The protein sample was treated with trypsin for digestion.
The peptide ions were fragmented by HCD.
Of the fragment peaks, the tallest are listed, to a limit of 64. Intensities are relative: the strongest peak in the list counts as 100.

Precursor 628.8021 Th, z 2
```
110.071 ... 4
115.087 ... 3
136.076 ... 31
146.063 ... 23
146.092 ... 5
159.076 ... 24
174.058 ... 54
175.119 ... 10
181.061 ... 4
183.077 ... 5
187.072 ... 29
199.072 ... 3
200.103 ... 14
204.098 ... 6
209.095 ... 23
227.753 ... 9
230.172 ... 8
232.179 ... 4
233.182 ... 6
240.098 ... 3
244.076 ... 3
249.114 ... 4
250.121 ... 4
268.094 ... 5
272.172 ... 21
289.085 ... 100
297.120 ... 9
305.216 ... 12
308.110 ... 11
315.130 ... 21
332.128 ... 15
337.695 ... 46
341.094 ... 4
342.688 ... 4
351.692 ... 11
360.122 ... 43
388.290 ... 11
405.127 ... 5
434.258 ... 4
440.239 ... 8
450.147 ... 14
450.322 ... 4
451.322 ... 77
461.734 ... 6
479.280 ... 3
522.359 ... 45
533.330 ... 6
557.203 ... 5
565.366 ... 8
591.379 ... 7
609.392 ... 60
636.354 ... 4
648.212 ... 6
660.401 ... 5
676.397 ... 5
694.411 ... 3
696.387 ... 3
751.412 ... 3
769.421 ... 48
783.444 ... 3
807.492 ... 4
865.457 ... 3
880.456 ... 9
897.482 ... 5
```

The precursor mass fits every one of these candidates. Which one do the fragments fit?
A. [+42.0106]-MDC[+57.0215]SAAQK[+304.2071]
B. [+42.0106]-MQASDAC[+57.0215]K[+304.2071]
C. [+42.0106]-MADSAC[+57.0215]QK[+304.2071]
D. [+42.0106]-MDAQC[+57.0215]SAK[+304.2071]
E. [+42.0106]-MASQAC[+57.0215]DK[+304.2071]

[+42.0106]-MDAQC[+57.0215]SAK[+304.2071] (D).

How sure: 99%
Assigned peaks: y1 at 451.322, y2 at 522.359, y3 at 609.392, y4 at 769.421, y5 at 897.482, b1 at 174.058, b2 at 289.085, b3 at 360.122, b5 at 648.212, y3-H2O at 591.379, y4-H2O at 751.412, y5-NH3 at 880.456, y5-H2O++ at 440.239, a1 at 146.063, a3 at 332.128, internal SA at 159.076, internal DA at 187.072, internal AQ at 200.103, internal DAQ at 315.130, tag ion at 305.216